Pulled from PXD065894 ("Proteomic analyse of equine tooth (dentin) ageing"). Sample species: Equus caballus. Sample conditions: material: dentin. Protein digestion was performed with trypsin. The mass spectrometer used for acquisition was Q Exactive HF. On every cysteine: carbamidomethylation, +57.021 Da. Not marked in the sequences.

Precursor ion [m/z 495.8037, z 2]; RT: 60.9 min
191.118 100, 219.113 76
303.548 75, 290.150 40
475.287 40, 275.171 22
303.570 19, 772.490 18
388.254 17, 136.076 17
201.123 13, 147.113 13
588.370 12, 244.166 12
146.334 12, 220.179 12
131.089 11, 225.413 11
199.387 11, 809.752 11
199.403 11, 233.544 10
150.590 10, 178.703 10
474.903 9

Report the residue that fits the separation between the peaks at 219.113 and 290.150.
The gap comes to 71.037. The residue that fits is alanine (A), residue mass 71.037.

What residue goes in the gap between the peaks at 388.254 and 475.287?
A difference of 87.033 is observed; it matches serine (S), residue mass 87.032.

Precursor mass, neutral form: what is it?
Neutral mass = 2 × (m/z − 1.00728) = 989.593 Da.

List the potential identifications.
{"AFALLSLGAK": "confident"}

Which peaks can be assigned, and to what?
y1 (147.113), a2 (191.118), y2-NH3 (201.123), b2 (219.113), y3 (275.171), b3 (290.150), y4 (388.254), y5 (475.287), y6 (588.370), y8 (772.490)

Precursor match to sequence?
The computed m/z is 495.8028; the error is therefore +1.9 ppm.

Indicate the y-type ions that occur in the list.
y1, y3, y4, y5, y6 and y8.

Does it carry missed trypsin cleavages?
Missed cleavages: none.